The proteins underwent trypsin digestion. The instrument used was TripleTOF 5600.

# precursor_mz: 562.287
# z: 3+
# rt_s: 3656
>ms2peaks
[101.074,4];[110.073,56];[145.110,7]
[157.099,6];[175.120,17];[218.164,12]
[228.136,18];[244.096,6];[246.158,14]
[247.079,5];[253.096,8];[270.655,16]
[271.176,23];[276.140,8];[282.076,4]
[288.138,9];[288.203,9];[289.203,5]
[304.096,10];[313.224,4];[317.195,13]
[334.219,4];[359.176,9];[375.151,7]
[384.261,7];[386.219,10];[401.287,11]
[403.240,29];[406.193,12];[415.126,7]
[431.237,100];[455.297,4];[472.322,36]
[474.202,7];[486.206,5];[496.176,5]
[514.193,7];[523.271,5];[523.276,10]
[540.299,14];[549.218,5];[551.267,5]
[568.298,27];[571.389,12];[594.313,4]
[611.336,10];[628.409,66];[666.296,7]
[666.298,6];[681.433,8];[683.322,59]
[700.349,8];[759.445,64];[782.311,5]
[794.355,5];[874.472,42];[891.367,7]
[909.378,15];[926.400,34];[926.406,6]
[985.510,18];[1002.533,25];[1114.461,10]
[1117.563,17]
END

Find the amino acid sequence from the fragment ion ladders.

Neutral mass 1683.839 Da (precursor m/z 562.287, 3+).

Take water plus a proton (19.018) as the start and read the y series from the C-terminus:
y1 175.120: +156.102 = R
y2 288.203: +113.083 = L/I
y3 401.287: +113.084 = L/I
y4 472.322: +71.035 = A
y5 571.389: +99.067 = V
y6 628.409: +57.020 = G
y7 759.445: +131.036 = M
y8 874.472: +115.027 = D
y9 1002.533: +128.061 = Q
y10 1117.563: +115.030 = D
Going from the last y ion to the whole peptide (MH+): 567.28 = an open gap

b series | from N-terminus | start H+ (1.007):
b1 246.158: +245.151 = T with the terminal +144.10
b2 317.195: +71.037 = A
b3 431.237: +114.042 = N
b4 568.298: +137.061 = H
b5 683.322: +115.024 = D
b7 926.406: +243.084 = possibly D + Q, or E + N, or G + W (order not shown)
b9 1114.461: +188.055 = possibly G + M (order not shown)

With a calculated mass of 1683.848 Da, (itraq4)-TANHDQDMGVAIIR is the matched peptide. The masses do not tell L from I, so that choice is not read from the ladders.

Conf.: 99%
Peak labels: 175.120 y(1); 288.203 y(2); 401.287 y(3); 472.322 y(4); 571.389 y(5); 628.409 y(6); 759.445 y(7); 874.472 y(8); 1002.533 y(9); 1117.563 y(10); 246.158 b(1); 317.195 b(2); 431.237 b(3); 568.298 b(4); 683.322 b(5); 406.193 b(6)++; 926.406 b(7); 1114.461 b(9); 271.176 y(2)-NH3; 384.261 y(3)-NH3; 455.297 y(4)-NH3; 985.510 y(9)-NH3; 551.267 b(4)-NH3; 276.140 b(4)-NH3++; 666.296 b(5)-NH3; 794.355 b(6)-NH3; 909.378 b(7)-NH3; 549.218 b(9)-NH3++; 218.164 a(1); 289.203 a(2); 403.240 a(3); 540.299 a(4); 228.136 int(GVA); 288.138 int(MGV); 304.096 int(DMG); 359.176 int(MGVA); 496.176 int(HDQD); 110.073 immonium H; 145.110 tag ion